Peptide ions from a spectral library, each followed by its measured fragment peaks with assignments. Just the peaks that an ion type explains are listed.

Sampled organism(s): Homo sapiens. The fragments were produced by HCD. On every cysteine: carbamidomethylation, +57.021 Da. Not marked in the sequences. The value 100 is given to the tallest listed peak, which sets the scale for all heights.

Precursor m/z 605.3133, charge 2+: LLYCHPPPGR
110.071 / 19 <Imm-H>
112.087 / 3 <Imm-R-17>
133.043 / 3 <Imm-C(cam)>
136.075 / 12 <Imm-Y>
157.109 / 1 <y1-18>
158.092 / 5 <y1-17>
175.119 / 27 <y1>
199.180 / 15 <a2>
227.175 / 14 <b2>
262.152 / 5 <y5^2+>
270.101 / 3 <internal CH-28>
298.095 / 6 <internal CH>
312.167 / 2 <y3-17>
324.101 / 3 <internal YC>
329.194 / 4 <y3>
330.682 / 7 <y6^2+>
390.238 / 4 <b3>
409.221 / 2 <y4-17>
410.698 / 4 <y7^2+>
426.245 / 19 <y4>
437.186 / 3 <internal LYC>
461.160 / 7 <internal YCH>
492.228 / 6 <y8^2+>
506.271 / 5 <y5-17>
523.297 / 100 <y5>
548.772 / 4 <y9^2+>
574.245 / 3 <internal LYCH>
659.330 / 10 <a5>
660.351 / 15 <y6>
687.324 / 5 <b5>
820.387 / 11 <y7>
983.442 / 10 <y8>
ID confidence: 99%

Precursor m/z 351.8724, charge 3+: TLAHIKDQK
110.071 / 12 <Imm-H>
129.102 / 20 <y1-18>
130.086 / 5 <y1-17>
147.113 / 8 <y1>
157.133 / 3 <internal LA-28>
181.108 / 7 <internal AH-28>
185.128 / 1 <internal LA>
187.144 / 100 <a2>
197.128 / 2 <b2-18>
209.103 / 40 <internal AH>
215.139 / 10 <b2>
223.155 / 4 <internal HI-28>
242.186 / 2 <internal IK>
244.092 / 1 <internal DQ>
244.128 / 2 <internal KD>
251.150 / 5 <internal HI>
257.160 / 22 <y2-18>
258.144 / 37 <y2-17>
275.171 / 26 <y2>
316.193 / 1 <y5^2+>
322.187 / 23 <internal LAH>
345.869 / 3 <p-18^3+>
357.213 / 3 <internal IKD>
372.184 / 2 <y3-18>
373.171 / 1 <y3-17>
375.715 / 8 <y6-18^2+>
376.211 / 8 <y6-17^2+>
381.217 / 2 <b7-18^2+>
384.721 / 28 <y6^2+>
390.194 / 10 <y3>
405.224 / 2 <b4-18>
411.234 / 6 <y7-18^2+>
411.730 / 7 <y7-17^2+>
420.239 / 58 <y7^2+>
423.233 / 2 <b4>
435.272 / 3 <internal LAHI>
450.281 / 3 <internal AHIK>
467.776 / 3 <y8-18^2+>
468.273 / 3 <y8-17^2+>
476.781 / 23 <y8^2+>
485.271 / 2 <internal IKDQ>
494.272 / 6 <internal HIKD>
500.283 / 3 <y4-18>
501.270 / 2 <y4-17>
518.293 / 16 <y4>
613.365 / 5 <y5-18>
614.354 / 4 <y5-17>
631.376 / 29 <y5>
768.437 / 4 <y6>
839.470 / 1 <y7>
ID confidence: 99%

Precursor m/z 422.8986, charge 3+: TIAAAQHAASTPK
101.070 / 7 <Imm-Q>
110.071 / 6 <Imm-H>
115.086 / 4 <internal AA-28>
129.102 / 6 <y1-18>
143.081 / 9 <internal AA>
147.112 / 3 <y1>
187.143 / 100 <a2>
197.126 / 2 <b2-18>
200.102 / 3 <internal AQ>
214.118 / 4 <internal AAA>
215.138 / 13 <b2>
226.154 / 5 <y2-18>
244.164 / 24 <y2>
271.141 / 1 <internal AAQ>
345.209 / 1 <y3>
356.191 / 6 <y7^2+>
408.197 / 2 <internal AAQH>
411.215 / 5 <y8-18^2+>
411.709 / 5 <y8-17^2+>
420.221 / 3 <y8^2+>
455.737 / 8 <y9^2+>
491.257 / 13 <y10^2+>
503.281 / 5 <y5>
517.767 / 1 <y11-18^2+>
518.260 / 2 <y11-17^2+>
526.775 / 46 <y11^2+>
574.317 / 12 <y6>
711.375 / 14 <y7>
822.401 / 1 <y8-17>
839.430 / 4 <y8>
910.470 / 4 <y9>
981.507 / 1 <y10>
ID confidence: 99%

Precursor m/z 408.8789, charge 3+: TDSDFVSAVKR
112.087 / 4 <Imm-R-17>
120.081 / 67 <Imm-F>
158.092 / 5 <y1-17>
169.097 / 5 <internal VS-18>
175.072 / 10 <internal DS-28>
175.119 / 48 <y1>
185.056 / 6 <internal DS-18>
187.108 / 3 <internal VS>
189.087 / 20 <a2>
199.071 / 3 <b2-18>
203.066 / 11 <internal DS>
217.082 / 18 <b2>
219.149 / 12 <internal FV-28>
235.106 / 9 <internal DF-28>
237.162 / 3 <y4^2+>
247.145 / 4 <internal FV>
263.102 / 6 <internal DF>
280.679 / 9 <y5^2+>
286.187 / 3 <y2-17>
299.208 / 4 <internal AVK>
300.082 / 10 <internal DSD-18>
318.093 / 12 <internal DSD>
330.212 / 6 <y6^2+>
350.134 / 12 <internal SDF>
401.130 / 4 <b4-18>
402.282 / 11 <y3>
403.748 / 9 <y7^2+>
461.264 / 4 <y8^2+>
465.164 / 3 <internal DSDF>
473.320 / 16 <y4>
504.779 / 7 <y9^2+>
543.326 / 6 <y5-17>
548.202 / 3 <b5-18>
560.351 / 100 <y5>
659.419 / 39 <y6>
806.488 / 14 <y7>
921.510 / 5 <y8>
ID confidence: 99%

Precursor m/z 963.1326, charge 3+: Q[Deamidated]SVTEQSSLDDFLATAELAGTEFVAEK
102.055 / 7 <a1>
120.081 / 41 <Imm-F>
129.102 / 11 <y1-18>
130.086 / 12 <y1-17>
147.113 / 26 <y1>
199.071 / 9 <b2-18>
217.082 / 8 <b2>
258.145 / 8 <y2-18>
276.156 / 12 <y2>
298.140 / 13 <b3-18>
302.135 / 17 <internal TAE>
314.171 / 7 <internal AEL>
316.151 / 7 <b3>
347.193 / 42 <y3>
359.156 / 9 <internal TEQ>
371.193 / 7 <internal ELAG>
373.172 / 8 <internal ATAE>
399.188 / 16 <b4-18>
417.199 / 9 <b4>
446.261 / 16 <y4>
528.231 / 12 <b5-18>
546.241 / 8 <b5>
593.330 / 18 <y5>
656.289 / 11 <b6-18>
674.298 / 10 <b6>
722.372 / 10 <y6>
743.320 / 8 <b7-18>
761.331 / 8 <b7>
823.420 / 16 <y7>
862.433 / 9 <y8-18>
880.441 / 100 <y8>
933.468 / 8 <y9-18>
951.479 / 62 <y9>
1064.564 / 25 <y10>
1191.503 / 15 <b11>
1193.610 / 21 <y11>
1264.643 / 11 <y12>
1320.561 / 7 <b12-18>
1338.570 / 15 <b12>
1365.692 / 9 <y13>
ID confidence: 99%